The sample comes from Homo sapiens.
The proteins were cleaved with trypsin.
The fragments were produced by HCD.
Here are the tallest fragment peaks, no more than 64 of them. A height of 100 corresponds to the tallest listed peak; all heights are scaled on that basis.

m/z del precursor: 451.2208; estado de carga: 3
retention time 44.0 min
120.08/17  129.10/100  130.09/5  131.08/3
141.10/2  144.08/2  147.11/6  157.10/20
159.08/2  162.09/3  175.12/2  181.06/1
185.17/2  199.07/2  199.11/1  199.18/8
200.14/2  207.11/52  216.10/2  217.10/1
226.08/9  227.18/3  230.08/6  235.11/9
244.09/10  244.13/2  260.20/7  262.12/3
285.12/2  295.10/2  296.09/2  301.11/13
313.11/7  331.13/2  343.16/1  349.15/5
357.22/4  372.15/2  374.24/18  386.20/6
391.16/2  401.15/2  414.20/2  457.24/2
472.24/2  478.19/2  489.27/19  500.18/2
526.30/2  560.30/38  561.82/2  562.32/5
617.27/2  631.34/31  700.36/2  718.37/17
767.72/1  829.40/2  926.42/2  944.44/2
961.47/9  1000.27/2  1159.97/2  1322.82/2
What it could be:
1) GVSFNESAADNLK - 99%
Theoretical neutral mass: 1350.6416 Da | Share of listed intensity explained: 85% | Bonds covered: 10 of 12 | Protein: Granule associated Rac and RHOG effector protein 1 (GARRE1, O15063) | Position in protein: 353-365 | Protein's organism: Homo sapiens | Observed mass: 1350.641 Da | Residues the ladder does not order: G1-V2, N5-E6
Annotation: 129.10 (a2), 207.11 (int. SF-CO), 560.30 (y5), 631.34 (y6), 157.10 (b2), 489.27 (y4), 374.24 (y3), 120.08 (imm F), 718.37 (y7), 301.11 (int. ADN), 244.09 (int. NE), 226.08 (int. NE-H2O), 961.47 (y9), 235.11 (int. SF), 260.20 (y2), 230.08 (int. DN), 147.11 (y1), 349.15 (int. SFN), 130.09 (y1-NH3), 357.22 (y3-NH3), 131.08 (int. SA-CO), 262.12 (int. FN), 478.19 (int. SFNE), 372.15 (int. AADN), 216.10 (int. NE-CO), 472.24 (y4-NH3), 700.36 (y7-H2O), 829.40 (y8-H2O), 944.44 (y9-NH3), 414.20 (int. ADNL), 244.13 (b3), 391.16 (int. FNE), 159.08 (int. SA), 343.16 (int. DNL), 217.10 (int. SF-H2O)